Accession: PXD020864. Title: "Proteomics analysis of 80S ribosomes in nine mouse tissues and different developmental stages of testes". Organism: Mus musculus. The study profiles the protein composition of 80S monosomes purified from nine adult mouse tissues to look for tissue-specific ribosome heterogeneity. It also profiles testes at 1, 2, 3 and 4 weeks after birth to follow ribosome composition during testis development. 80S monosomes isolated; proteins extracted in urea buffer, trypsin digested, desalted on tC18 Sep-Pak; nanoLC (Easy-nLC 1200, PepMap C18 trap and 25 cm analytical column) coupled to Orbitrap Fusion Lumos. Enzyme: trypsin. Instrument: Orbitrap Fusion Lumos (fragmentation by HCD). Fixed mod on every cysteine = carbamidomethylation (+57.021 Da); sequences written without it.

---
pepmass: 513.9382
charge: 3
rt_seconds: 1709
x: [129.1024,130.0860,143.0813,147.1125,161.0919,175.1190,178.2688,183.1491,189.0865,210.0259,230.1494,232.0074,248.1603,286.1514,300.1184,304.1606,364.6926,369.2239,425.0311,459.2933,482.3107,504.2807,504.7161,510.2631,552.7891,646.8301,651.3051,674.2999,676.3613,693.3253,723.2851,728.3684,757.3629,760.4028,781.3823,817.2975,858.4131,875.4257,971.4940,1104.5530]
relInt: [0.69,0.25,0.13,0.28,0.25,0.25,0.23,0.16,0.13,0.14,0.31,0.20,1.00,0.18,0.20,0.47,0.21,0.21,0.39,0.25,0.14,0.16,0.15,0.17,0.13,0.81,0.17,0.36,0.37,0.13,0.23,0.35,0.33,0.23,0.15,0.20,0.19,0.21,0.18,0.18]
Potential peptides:
* STTKDLLFRDDTK - highly likely
Mods: none | Chemical formula: C66H110N18O24 | Precursor error: -0.8 ppm | Cleavages seen: 5 of 12 | Precursor neutral mass: 1538.793 Da | Order not fixed by the main ion series: S1-T2, T3-D5, F8-D11
Ions assigned:
129.1024 y1-H2O+
130.0860 y1-NH3+
147.1125 y1+
161.0919 a2+
189.0865 b2+
230.1494 y2-H2O+
248.1603 y2+
504.2807 y8++
552.7891 y9-H2O++
646.8301 b11++
676.3613 y11++
781.3823 y6+